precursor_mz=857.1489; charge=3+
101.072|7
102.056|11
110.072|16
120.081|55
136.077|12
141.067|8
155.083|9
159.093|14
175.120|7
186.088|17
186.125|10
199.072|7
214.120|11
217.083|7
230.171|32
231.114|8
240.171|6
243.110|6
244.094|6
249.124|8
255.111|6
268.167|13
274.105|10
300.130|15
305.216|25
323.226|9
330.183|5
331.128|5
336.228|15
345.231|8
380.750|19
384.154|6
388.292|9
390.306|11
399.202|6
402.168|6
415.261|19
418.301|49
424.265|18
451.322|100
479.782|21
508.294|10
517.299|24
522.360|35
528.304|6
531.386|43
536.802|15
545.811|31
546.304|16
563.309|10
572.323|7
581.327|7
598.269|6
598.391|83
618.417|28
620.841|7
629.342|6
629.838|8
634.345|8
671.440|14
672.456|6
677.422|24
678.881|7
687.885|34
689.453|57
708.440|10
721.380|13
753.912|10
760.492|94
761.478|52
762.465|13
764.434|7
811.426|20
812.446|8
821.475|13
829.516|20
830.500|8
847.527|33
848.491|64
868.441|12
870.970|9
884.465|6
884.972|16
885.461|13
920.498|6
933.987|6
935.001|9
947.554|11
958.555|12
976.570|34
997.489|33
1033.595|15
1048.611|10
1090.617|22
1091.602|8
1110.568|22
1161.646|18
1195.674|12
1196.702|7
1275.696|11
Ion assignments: 451.322 [y_1 +K[+304.2071]], 598.391 [y_2 +F], 848.491 [y_4 +SY], 947.554 [y_5 +V], 1048.611 [y_6 +T], 1195.674 [y_7 +F], 418.301 [b_1 +[+304.2071]-I], 531.386 [b_2 +I], 618.417 [b_3 +S], 689.453 [b_4 +A], 760.492 [b_5 +A], 847.527 [b_6 +S], 976.570 [b_7 +E], 1033.595 [b_8 +G], 1090.617 [b_9 +G], 1161.646 [b_10 +A], 1275.696 [b_11 +N], 671.440 [b_4-18], 829.516 [b_6-18], 958.555 [b_7-18], 390.306 [a_1], 186.088 [int. AN], 186.125 [int. NV-28], 199.072 [int. SE-18], 214.120 [int. NV], 217.083 [int. SE], 231.114 [int. FT-18], 243.110 [int. GAN], 244.094 [int. EGG], 249.124 [int. FT], 274.105 [int. SEG], 300.130 [int. GGAN], 331.128 [int. SEGG], 102.056 [immonium E], 120.081 [immonium F], 136.077 [immonium Y], 305.216 [intact tag]
Best hit: [+304.2071]-IISAASEGGANVFTVSYFK[+304.2071] [high, 99%]
Modifications: a TMTpro tag on the N-terminus and a TMTpro tag on K19 | Molecular formula: C106[13C]14H187N23[15N]4O34 | Theoretical neutral mass: 2568.4085 Da | Matched intensity: 54% | Bonds covered: 17 of 18 | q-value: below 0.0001 | Protein match: Aspartate--tRNA ligase, cytoplasmic (Dars1, Q922B2) | Position in protein: 223-241 | Organism: Mus musculus | Stretches of unproven order: S16-Y17
Probably mixed in: [+304.2071]-EEASFELPGLLMQGSPEK[+304.2071]/3 at m/z 857.47, with 677.422 [y_3], 821.475 [y_5], 868.441 [b_5], 997.489 [b_6], 1110.568 [b_7]

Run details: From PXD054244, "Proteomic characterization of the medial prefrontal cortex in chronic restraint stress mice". Material from Mus musculus was analysed. Peptides were produced with trypsin as the protease. Measurements were performed with Orbitrap Fusion Lumos as the instrument.